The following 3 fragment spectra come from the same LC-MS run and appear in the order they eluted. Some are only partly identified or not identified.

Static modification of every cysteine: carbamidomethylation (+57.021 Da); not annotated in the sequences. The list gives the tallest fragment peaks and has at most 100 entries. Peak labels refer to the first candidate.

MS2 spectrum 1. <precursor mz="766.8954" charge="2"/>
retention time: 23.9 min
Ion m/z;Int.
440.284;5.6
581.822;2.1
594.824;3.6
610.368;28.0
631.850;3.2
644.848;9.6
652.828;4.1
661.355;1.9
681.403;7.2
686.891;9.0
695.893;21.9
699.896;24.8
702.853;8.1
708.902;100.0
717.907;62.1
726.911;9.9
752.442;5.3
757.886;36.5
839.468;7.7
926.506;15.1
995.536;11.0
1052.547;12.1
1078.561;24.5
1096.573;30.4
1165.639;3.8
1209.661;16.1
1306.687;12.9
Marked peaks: 440.284: b4, 610.368: y5, 652.828: b12^2, 681.403: y6, 702.853: y13^2, 717.907: precursor-H3PO4^2, 752.442: y7, 757.886: precursor-H2O^2, 839.468: y8, 926.506: y9, 995.536: y10-H3PO4, 1096.573: y11-H3PO4, 1209.661: y12-H3PO4, 1306.687: y13-H3PO4
Ranking:
- KPLTS[Phospho]SSAAPQRPI	probable
Modifications: phosphorylation on S5 | Monoisotopic mass: 1531.7760 Da | Error: +0.2 ppm | Cleavage: one end was not made by the enzyme

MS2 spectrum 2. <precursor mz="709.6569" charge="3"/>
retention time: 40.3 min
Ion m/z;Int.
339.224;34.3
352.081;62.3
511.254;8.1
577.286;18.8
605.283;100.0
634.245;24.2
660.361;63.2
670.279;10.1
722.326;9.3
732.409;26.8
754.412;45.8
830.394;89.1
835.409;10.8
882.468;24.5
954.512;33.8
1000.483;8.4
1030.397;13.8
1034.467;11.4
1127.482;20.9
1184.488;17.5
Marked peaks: 577.286: a5, 605.283: b5, 670.279: y5, 732.409: b7-H3PO4, 830.394: b7, 1000.483: b9, 1030.397: y9, 1127.482: y10, 1184.488: y11
Ranking:
- RLS[Phospho]PAPQLGPSSDAHTSYY	probable
Modifications: phosphorylation on S3 | Monoisotopic mass: 2125.9470 Da | Error: +0.9 ppm | Cleavage: one end was not made by the enzyme

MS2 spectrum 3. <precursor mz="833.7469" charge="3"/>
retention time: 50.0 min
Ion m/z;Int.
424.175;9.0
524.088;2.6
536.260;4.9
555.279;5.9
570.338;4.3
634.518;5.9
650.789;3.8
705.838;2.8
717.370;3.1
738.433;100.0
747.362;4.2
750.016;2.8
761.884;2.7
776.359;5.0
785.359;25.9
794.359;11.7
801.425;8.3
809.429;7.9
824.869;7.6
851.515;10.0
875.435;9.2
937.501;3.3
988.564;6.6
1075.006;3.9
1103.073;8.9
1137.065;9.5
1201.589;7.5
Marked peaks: 570.338: y6, 738.433: y8, 851.515: y9, 937.501: y19^2, 988.564: y10
Ranking:
- KS[Phospho]PTMEQAVQTASAHLPAPAAVGR via the M+1 peak	possible
- KSPTMEQAVQTAS[Phospho]AHLPAPAAVGR via the M+1 peak	unlikely

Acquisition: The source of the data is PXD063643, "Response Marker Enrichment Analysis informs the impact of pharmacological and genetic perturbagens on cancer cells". Material from Homo sapiens was analysed. The sample: strain: MV4-11; material: acute myeloid leukaemia cell line cells; health: acute myeloid leukaemia; treatment: cytarabine; dose: 2 µM; time: 6 h; extract: phosphopeptide enrichment (TiO2). Cleavage enzyme: trypsin. The measurements were made on Q Exactive.